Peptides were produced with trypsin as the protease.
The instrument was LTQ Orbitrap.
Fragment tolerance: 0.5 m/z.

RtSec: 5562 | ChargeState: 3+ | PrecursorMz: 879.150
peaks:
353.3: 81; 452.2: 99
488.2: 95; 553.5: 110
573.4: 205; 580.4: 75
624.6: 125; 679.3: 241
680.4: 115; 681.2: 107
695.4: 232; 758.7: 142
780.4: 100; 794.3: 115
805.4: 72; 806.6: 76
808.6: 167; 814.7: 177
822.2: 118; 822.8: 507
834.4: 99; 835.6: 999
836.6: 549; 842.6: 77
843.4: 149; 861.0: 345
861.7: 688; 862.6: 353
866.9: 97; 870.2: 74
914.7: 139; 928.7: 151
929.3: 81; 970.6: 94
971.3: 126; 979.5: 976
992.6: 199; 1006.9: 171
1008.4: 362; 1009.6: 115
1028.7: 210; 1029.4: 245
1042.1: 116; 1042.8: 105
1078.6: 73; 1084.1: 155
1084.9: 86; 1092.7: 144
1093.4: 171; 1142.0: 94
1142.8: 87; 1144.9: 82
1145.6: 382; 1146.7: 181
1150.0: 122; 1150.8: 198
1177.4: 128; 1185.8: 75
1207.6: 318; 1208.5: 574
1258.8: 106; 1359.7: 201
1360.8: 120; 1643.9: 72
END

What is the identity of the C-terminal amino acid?
It is lysine (K).

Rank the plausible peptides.
SK(+6)DDQVTVIGAGVTLHEALAAAESLK(+6) 0.99

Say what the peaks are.
979.5 -> y_20 2+, 822.8 -> y_17 2+, 1145.6 -> y_11, 1008.4 -> y_10, 1207.6 -> y_24 2+, 679.3 -> b_6, 695.4 -> y_7, 1028.7 -> y_21 2+, 573.4 -> y_11 2+, 1359.7 -> y_13, 992.6 -> b_9, 1146.7 -> y_11 M+1, 814.7 -> b_16 2+, 1006.9 -> b_20 2+, 808.6 -> y_8, 928.7 -> y_19 2+, 1092.7 -> y_22 2+, 758.7 -> y_15 2+, 914.7 -> b_18 2+, 971.3 -> b_19 2+, 1150.0 -> y_23 2+, 1360.8 -> y_13 M+1, 1042.1 -> b_21 2+, 1009.6 -> y_10 M+1, 794.3 -> y_16 2+, 553.5 -> y_5, 1258.8 -> y_12, 780.4 -> b_7, 452.2 -> b_4, 353.3 -> y_3, 1185.8 -> b_24 2+, 1643.9 -> y_17